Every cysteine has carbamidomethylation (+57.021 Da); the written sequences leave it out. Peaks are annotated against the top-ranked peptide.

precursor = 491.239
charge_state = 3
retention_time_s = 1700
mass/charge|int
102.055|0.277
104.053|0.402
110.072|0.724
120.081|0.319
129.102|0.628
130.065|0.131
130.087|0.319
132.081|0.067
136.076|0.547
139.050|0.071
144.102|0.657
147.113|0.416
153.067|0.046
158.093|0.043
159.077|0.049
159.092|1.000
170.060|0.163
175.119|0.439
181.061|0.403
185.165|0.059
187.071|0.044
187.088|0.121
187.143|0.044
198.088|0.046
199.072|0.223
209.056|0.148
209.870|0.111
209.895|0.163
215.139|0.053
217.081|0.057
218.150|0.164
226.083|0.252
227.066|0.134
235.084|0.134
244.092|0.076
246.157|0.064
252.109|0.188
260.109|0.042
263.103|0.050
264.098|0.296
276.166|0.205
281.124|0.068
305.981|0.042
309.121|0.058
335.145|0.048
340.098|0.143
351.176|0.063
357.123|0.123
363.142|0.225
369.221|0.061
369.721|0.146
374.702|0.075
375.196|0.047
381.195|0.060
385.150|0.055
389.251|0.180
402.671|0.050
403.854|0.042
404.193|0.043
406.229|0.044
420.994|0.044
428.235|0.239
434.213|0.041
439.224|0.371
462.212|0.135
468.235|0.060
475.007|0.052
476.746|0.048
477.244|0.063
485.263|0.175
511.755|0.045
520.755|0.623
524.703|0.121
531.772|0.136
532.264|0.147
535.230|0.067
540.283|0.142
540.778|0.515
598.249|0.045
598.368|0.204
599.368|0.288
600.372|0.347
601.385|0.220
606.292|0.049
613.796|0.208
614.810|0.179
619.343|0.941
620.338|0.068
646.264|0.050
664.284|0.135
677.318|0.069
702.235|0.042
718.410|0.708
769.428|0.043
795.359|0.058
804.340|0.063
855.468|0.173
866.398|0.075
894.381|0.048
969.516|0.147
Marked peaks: 175.119 -> y1 +R; 276.166 -> y2 +T; 389.251 -> y3 +L; 619.343 -> y5 +ET; 718.410 -> y6 +V; 855.468 -> y7 +H; 428.235 -> y7++; 969.516 -> y8 +N; 485.263 -> y8++; 614.810 -> y10++ +MQ; 244.092 -> b2 +EN; 158.093 -> y1-NH3; 476.746 -> y8-NH3++; 540.283 -> y9-H2O++; 540.778 -> y9-NH3++; 606.292 -> y10-NH3++; 226.083 -> b2-H2O; 227.066 -> b2-NH3; 357.123 -> b3-H2O; 102.055 -> a1; 351.176 -> NHV internal; 104.053 -> M immonium; 110.072 -> H immonium
Ranking: {"ENMQNHVETLTR": "99%"}
Mods: none | Theoretical neutral mass: 1470.6885 Da | Intensity explained: 34% | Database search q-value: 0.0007 | From protein: Cysteine desulfurase IscS (iscS2, Q18BE4) | Taxon: Clostridioides difficile | Observed mass: 1470.695 Da

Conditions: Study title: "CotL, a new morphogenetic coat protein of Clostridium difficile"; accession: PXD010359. The specimen is from Clostridioides difficile 630. Conditions of this sample: strain: 630; material: spores; extract: total spore proteins, urea 8 M. The protein sample was treated with trypsin for digestion. Acquisition: HCD on Q Exactive HF.